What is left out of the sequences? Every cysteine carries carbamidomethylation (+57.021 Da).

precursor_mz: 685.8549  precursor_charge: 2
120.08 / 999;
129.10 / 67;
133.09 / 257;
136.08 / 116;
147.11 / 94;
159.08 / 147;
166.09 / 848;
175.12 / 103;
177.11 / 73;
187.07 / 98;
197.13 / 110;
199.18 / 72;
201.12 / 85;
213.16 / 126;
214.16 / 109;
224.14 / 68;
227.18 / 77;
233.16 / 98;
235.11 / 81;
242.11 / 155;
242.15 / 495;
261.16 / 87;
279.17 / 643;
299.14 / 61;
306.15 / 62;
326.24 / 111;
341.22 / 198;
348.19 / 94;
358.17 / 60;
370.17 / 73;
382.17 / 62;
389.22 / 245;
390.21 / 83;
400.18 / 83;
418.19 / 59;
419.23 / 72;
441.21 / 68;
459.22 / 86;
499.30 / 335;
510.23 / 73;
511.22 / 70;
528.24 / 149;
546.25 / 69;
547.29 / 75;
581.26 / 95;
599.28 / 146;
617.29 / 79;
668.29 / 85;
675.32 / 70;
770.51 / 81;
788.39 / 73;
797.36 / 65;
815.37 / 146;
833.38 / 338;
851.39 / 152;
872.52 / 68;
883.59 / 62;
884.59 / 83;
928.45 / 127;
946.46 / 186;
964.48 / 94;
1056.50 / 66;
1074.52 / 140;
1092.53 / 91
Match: GTTGTQASFLQLF, probability 99%
Mods: none; Formula: C62H95N15O20; Precursor error: +5.4 ppm; Intensity explained: 61%; Cleavages seen: 8 of 12; Source protein: Adenylosuccinate lyase (ADSL, P30566); Taxon: Homo sapiens; Specificity: one end was not made by the enzyme; Stretches of unproven order: G1-T2, T3-T5, S8-F9
Ion assignments: 166.09 [y1], 279.17 [y2], 159.08 [b2], 418.19 [b5], 546.25 [b6], 617.29 [b7], 851.39 [b9], 964.48 [b10], 1092.53 [b11], 261.16 [y2-H2O], 389.22 [y3-H2O], 242.11 [b3-H2O], 299.14 [b4-H2O], 400.18 [b5-H2O], 528.24 [b6-H2O], 599.28 [b7-H2O], 833.38 [b9-H2O], 946.46 [b10-H2O], 1074.52 [b11-H2O], 214.16 [int. LQ-CO], 235.11 [int. SF], 242.15 [int. LQ], 306.15 [int. ASF], 348.19 [int. SFL], 358.17 [int. GTQA], 419.23 [int. ASFL], 120.08 [immonium F]

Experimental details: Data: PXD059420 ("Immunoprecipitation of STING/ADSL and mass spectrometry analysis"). Organism of origin: Homo sapiens. Experimental condition: strain: BT-549; material: cells; genotype: Flag-STING expression; treatment: anti-Flag immunoprecipitation. The peptides come from proteins digested with trypsin. Which instrument and fragmentation? LTQ Orbitrap Elite and HCD.